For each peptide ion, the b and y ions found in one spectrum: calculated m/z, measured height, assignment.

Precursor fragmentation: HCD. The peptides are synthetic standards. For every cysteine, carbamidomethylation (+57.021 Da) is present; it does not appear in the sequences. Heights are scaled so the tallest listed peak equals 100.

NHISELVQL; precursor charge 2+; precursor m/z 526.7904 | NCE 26
132.102 = 35 <y1>
252.109 = 10 <b2>
260.160 = 25 <y2>
347.680 = 4 <b6²⁺>
365.193 = 10 <b3>
397.214 = 15 <b7²⁺>
581.268 = 20 <b5>
694.352 = 100 <b6>
793.420 = 69 <b7>
921.479 = 14 <b8>

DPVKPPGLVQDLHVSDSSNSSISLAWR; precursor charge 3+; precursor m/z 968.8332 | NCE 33
175.119 = 76 <y1>
213.087 = 100 <b2>
269.155 = 8 <b5²⁺>
312.155 = 80 <b3>
361.198 = 13 <y2>
432.235 = 13 <y3>
440.250 = 12 <b4>
537.303 = 12 <b5>
632.352 = 22 <y5>
745.436 = 19 <y6>
823.400 = 9 <y15²⁺>
832.468 = 13 <y7>
919.500 = 17 <y8>
936.479 = 11 <b18²⁺>
937.456 = 41 <y17²⁺>
993.500 = 10 <b19²⁺>
1033.542 = 18 <y9>
1120.575 = 16 <y10>
1136.072 = 16 <y21²⁺>
1184.598 = 22 <y22²⁺>
1207.607 = 70 <y11>
1233.125 = 85 <y23²⁺>
1322.634 = 16 <y12>
1409.666 = 86 <y13>
1508.734 = 48 <y14>
1645.793 = 28 <y15>
1758.877 = 11 <y16>

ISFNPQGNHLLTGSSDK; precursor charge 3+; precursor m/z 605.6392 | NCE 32
147.113 = 7 <y1>
175.090 = 1 <y3²⁺>
201.123 = 16 <b2>
262.140 = 2 <y2>
348.192 = 1 <b3>
436.204 = 3 <y4>
462.235 = 2 <b4>
479.254 = 1 <y9²⁺>
493.225 = 9 <y5>
564.786 = 5 <y11²⁺>
594.273 = 14 <y6>
628.815 = 4 <y12²⁺>
677.341 = 100 <y13²⁺>
707.357 = 14 <y7>
734.363 = 20 <y14²⁺>
807.897 = 12 <y15²⁺>
820.441 = 7 <y8>
851.413 = 21 <y16²⁺>
957.500 = 5 <y9>
995.469 = 1 <b9>
1071.543 = 2 <y10>
1108.553 = 1 <b10>
1128.564 = 10 <y11>
1256.623 = 2 <y12>
1353.676 = 8 <y13>

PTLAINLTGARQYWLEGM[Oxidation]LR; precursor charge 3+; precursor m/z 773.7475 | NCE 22
175.119 = 7 <y1>
199.108 = 64 <b2>
312.192 = 33 <b3>
383.229 = 62 <b4>
492.260 = 14 <y4>
496.313 = 44 <b5>
610.356 = 11 <b6>
618.857 = 13 <b12²⁺>
621.302 = 17 <y5>
684.348 = 39 <y10²⁺>
700.388 = 22 <b13²⁺>
723.440 = 16 <b7>
734.387 = 8 <y6>
748.377 = 38 <y12²⁺>
793.428 = 19 <b14²⁺>
798.901 = 47 <y13²⁺>
855.443 = 33 <y14²⁺>
912.465 = 100 <y15²⁺>
920.466 = 14 <y7>
969.007 = 96 <y16²⁺>
1004.525 = 79 <y17²⁺>
1061.067 = 80 <y18²⁺>
1111.591 = 25 <y19²⁺>

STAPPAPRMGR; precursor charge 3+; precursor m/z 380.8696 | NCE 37
175.119 = 80 <y1>
189.087 = 14 <b2>
232.140 = 2 <y2>
308.671 = 10 <y5²⁺>
344.190 = 11 <y6²⁺>
363.181 = 5 <y3>
392.716 = 100 <y7²⁺>
441.242 = 51 <y8²⁺>
476.761 = 13 <y9²⁺>
616.335 = 8 <y5>
687.372 = 6 <y6>
784.425 = 21 <y7>

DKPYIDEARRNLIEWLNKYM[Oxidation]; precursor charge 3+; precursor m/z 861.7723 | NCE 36
166.053 = 100 <y1>
244.129 = 16 <b2>
329.117 = 54 <y2>
341.182 = 2 <b3>
457.212 = 12 <y3>
571.254 = 6 <y4>
617.329 = 3 <b5>
684.339 = 2 <y5>
732.356 = 3 <b6>
736.386 = 9 <b12²⁺>
792.928 = 3 <b13²⁺>
857.450 = 11 <b14²⁺>
861.959 = 31 <y13²⁺>
926.480 = 5 <y14²⁺>
950.489 = 12 <b15²⁺>
1007.031 = 53 <b16²⁺>
1064.053 = 17 <b17²⁺>
1122.068 = 4 <y17²⁺>
1128.100 = 30 <b18²⁺>
1170.594 = 16 <y18²⁺>

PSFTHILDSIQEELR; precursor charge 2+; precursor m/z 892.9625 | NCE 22
175.119 = 7 <y1>
288.203 = 25 <y2>
417.246 = 9 <y3>
433.208 = 9 <b4>
546.288 = 9 <y4>
570.267 = 36 <b5>
674.347 = 7 <y5>
676.862 = 11 <y11²⁺>
683.351 = 90 <b6>
727.386 = 19 <y12²⁺>
787.431 = 7 <y6>
796.435 = 45 <b7>
800.920 = 32 <y13²⁺>
844.436 = 22 <y14²⁺>
874.463 = 77 <y7>
911.462 = 59 <b8>
989.490 = 48 <y8>
998.494 = 7 <b9>
1102.574 = 100 <y9>
1111.578 = 10 <b10>
1215.658 = 48 <y10>
1352.717 = 31 <y11>
1497.722 = 9 <b13>

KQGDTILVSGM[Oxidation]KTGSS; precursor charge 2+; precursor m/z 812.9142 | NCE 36
106.050 = 8 <y1>
193.082 = 24 <y2>
257.161 = 55 <b2>
314.182 = 17 <b3>
351.151 = 16 <y4>
428.250 = 5 <b8²⁺>
429.209 = 78 <b4>
479.246 = 100 <y5>
500.277 = 29 <b10²⁺>
530.257 = 26 <b5>
643.341 = 94 <b6>
683.303 = 39 <y7>
688.366 = 31 <b13²⁺>
716.877 = 9 <b14²⁺>
756.425 = 77 <b7>
760.393 = 11 <b15²⁺>
770.335 = 97 <y8>
855.493 = 79 <b8>
869.403 = 49 <y9>
942.525 = 19 <b9>
982.487 = 42 <y10>
999.547 = 16 <b10>
1095.571 = 11 <y11>
1146.582 = 11 <b11>
1196.619 = 7 <y12>
1368.667 = 8 <y14>

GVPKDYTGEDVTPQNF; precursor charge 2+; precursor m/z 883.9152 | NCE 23
157.097 = 1 <b2>
166.086 = 1 <y1>
254.150 = 1 <b3>
280.129 = 8 <y2>
382.245 = 1 <b4>
408.188 = 2 <y3>
497.272 = 2 <b5>
505.241 = 100 <y4>
531.741 = 1 <b10²⁺>
581.275 = 1 <b11²⁺>
606.288 = 21 <y5>
631.799 = 2 <b12²⁺>
660.335 = 3 <b6>
680.325 = 1 <b13²⁺>
705.357 = 1 <y6>
744.354 = 3 <b14²⁺>
761.383 = 4 <b7>
801.376 = 8 <b15²⁺>
805.870 = 50 <y14²⁺>
818.404 = 1 <b8>
820.384 = 2 <y7>
947.447 = 4 <b9>
949.426 = 1 <y8>
1006.448 = 3 <y9>
1062.474 = 3 <b10>
1107.495 = 6 <y10>
1161.542 = 12 <b11>
1262.590 = 46 <b12>
1270.559 = 1 <y11>
1359.643 = 1 <b13>
1385.586 = 1 <y12>
1487.701 = 4 <b14>
1610.733 = 1 <y14>

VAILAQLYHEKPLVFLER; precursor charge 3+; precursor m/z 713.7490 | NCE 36
171.113 = 53 <b2>
175.119 = 20 <y1>
284.197 = 31 <b3>
304.162 = 3 <y2>
397.281 = 2 <b4>
417.246 = 6 <y3>
437.263 = 4 <y7²⁺>
468.318 = 1 <b5>
501.311 = 1 <y8²⁺>
564.314 = 18 <y4>
565.832 = 1 <y9²⁺>
596.377 = 1 <b6>
634.362 = 31 <y10²⁺>
663.382 = 13 <y5>
715.893 = 22 <y11²⁺>
772.435 = 17 <y12²⁺>
776.466 = 8 <y6>
836.464 = 11 <y13²⁺>
871.983 = 61 <y14²⁺>
873.519 = 100 <y7>
928.525 = 45 <y15²⁺>
985.067 = 16 <y16²⁺>
1001.614 = 49 <y8>
1020.586 = 10 <y17²⁺>
1130.657 = 51 <y9>
1267.716 = 47 <y10>
1430.779 = 24 <y11>
1543.863 = 8 <y12>
1671.922 = 1 <y13>

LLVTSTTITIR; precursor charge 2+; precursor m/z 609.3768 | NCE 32
175.119 = 7 <y1>
227.175 = 100 <b2>
288.203 = 2 <y2>
326.244 = 10 <b3>
352.719 = 1 <y6²⁺>
389.251 = 7 <y3>
427.292 = 4 <b4>
446.759 = 1 <y8²⁺>
502.335 = 7 <y4>
514.324 = 1 <b5>
603.382 = 13 <y5>
704.430 = 19 <y6>
791.462 = 46 <y7>
892.510 = 96 <y8>
991.578 = 75 <y9>
1104.662 = 5 <y10>

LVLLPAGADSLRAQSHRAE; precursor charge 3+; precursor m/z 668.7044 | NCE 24
148.060 = 1 <y1>
213.160 = 12 <b2>
326.244 = 24 <b3>
439.328 = 8 <b4>
577.805 = 1 <y10²⁺>
607.418 = 1 <b6>
635.318 = 1 <y11²⁺>
670.837 = 1 <y12²⁺>
699.348 = 2 <y13²⁺>
734.866 = 2 <y14²⁺>
783.393 = 100 <y15²⁺>
839.935 = 10 <y16²⁺>
896.477 = 29 <y17²⁺>
946.011 = 1 <y18²⁺>

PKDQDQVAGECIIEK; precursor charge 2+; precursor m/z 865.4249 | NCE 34
147.113 = 43 <y1>
226.155 = 70 <b2>
276.155 = 51 <y2>
341.182 = 44 <b3>
389.239 = 69 <y3>
469.241 = 16 <b4>
502.324 = 16 <y4>
584.267 = 58 <b5>
614.767 = 35 <b11²⁺>
662.354 = 31 <y5>
671.309 = 5 <b12²⁺>
712.326 = 33 <b6>
791.397 = 6 <y6>
811.394 = 53 <b7>
816.898 = 26 <y14²⁺>
848.418 = 75 <y7>
882.432 = 38 <b8>
919.455 = 100 <y8>
939.453 = 6 <b9>
1018.524 = 47 <y9>
1068.496 = 33 <b10>
1146.582 = 33 <y10>
1228.526 = 35 <b11>
1261.609 = 23 <y11>
1341.610 = 36 <b12>
1389.668 = 8 <y12>
1454.694 = 13 <b13>
1504.695 = 29 <y13>

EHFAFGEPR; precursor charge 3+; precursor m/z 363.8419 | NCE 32
136.589 = 6 <y2²⁺>
175.119 = 39 <y1>
267.109 = 36 <b2>
272.172 = 100 <y2>
401.214 = 3 <y3>
458.236 = 43 <y4>
485.214 = 14 <b4>
605.304 = 4 <y5>
689.304 = 3 <b6>